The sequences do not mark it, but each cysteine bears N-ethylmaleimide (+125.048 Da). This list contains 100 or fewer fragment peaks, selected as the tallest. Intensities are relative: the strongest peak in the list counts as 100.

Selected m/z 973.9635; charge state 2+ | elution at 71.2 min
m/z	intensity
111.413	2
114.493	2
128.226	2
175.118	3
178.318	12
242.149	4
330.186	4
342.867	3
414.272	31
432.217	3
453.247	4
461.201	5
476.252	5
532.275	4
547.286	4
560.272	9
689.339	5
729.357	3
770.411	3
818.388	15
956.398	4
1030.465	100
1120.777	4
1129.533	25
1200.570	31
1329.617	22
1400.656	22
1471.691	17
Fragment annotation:
175.118 y1 +R
432.217 y3 +QE
689.339 y5 +AW
818.388 y6 +E
1030.465 y8 +PD
1200.570 y10 +AV
1400.656 y12 +AE
1471.691 y13 +A
476.252 b4
547.286 b5 +A
1129.533 b11
1329.617 b13 +EA
330.186 b3-H2O
729.357 b7-H2O
242.149 internal LQ
Best match: FSLQAAEAVPDEAWQER
Est. probability: 99%
Close rivals: none found
Modified residues: none
Elemental formula: C86H127N23O29
Intensity explained: 75%
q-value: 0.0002
Protein: RNA helicase (FGENESH: predicted gene_2.433, A0A0K3C944)
Position in protein: 156-172
Protein's organism: Rhodotorula toruloides
Precursor neutral mass: 1945.912 Da

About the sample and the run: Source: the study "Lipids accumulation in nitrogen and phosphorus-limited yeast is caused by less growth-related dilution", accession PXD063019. Species listed for the study: Yarrowia lipolytica and Rhodotorula toruloides. Sample conditions: strain: IFO0880; material: cells; method: label-free data-dependent acquisition, Orbitrap Fusion Lumos. Enzymatic digestion was performed using trypsin. Fragmentation: HCD.